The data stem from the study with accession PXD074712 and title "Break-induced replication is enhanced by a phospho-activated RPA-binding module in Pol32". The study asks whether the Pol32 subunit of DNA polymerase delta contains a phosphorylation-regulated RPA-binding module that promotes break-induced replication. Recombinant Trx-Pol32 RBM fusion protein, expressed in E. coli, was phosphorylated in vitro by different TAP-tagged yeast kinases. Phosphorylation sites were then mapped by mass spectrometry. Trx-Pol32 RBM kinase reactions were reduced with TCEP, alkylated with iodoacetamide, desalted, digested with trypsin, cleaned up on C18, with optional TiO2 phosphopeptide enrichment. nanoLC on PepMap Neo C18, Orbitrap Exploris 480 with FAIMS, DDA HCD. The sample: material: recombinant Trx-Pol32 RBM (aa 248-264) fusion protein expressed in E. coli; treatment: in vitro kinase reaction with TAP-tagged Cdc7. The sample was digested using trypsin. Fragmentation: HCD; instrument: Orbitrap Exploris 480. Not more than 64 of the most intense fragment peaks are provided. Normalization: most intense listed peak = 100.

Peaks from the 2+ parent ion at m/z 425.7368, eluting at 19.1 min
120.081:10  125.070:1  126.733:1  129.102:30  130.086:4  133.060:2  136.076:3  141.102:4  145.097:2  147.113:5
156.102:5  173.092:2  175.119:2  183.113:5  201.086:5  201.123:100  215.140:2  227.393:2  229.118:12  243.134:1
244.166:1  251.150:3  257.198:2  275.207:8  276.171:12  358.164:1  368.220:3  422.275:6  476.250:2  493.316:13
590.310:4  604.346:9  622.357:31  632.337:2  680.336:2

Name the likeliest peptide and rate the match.
- DIEAFKK 0.99

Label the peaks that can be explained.
- 120.081: immonium F
- 129.102: y1-H2O+
- 130.086: y1-NH3+
- 147.113: y1+
- 173.092: EA-CO internal
- 201.086: EA internal
- 201.123: a2+
- 215.140: IE-CO internal
- 229.118: b2+
- 243.134: IE internal
- 257.198: y2-H2O+
- 275.207: y2+
- 276.171: FK internal
- 358.164: b3+
- 368.220: y6++
- 422.275: y3+
- 476.250: EAFK internal
- 493.316: y4+
- 604.346: y5-H2O+
- 622.357: y5+

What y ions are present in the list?
y1, y2, y3, y4, y5 and y6.

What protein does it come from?
PTS system mannose-specific EIIAB component (manX, P69799, Escherichia coli), residues 287 to 293.

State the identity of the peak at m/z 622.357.
m/z 622.357 is due to y5+, that is, the last 5 residues (EAFKK), charge 1+.

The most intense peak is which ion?
m/z 201.123 corresponds to a2+, i.e. the first 2 residues (DI), charge 1+, minus CO.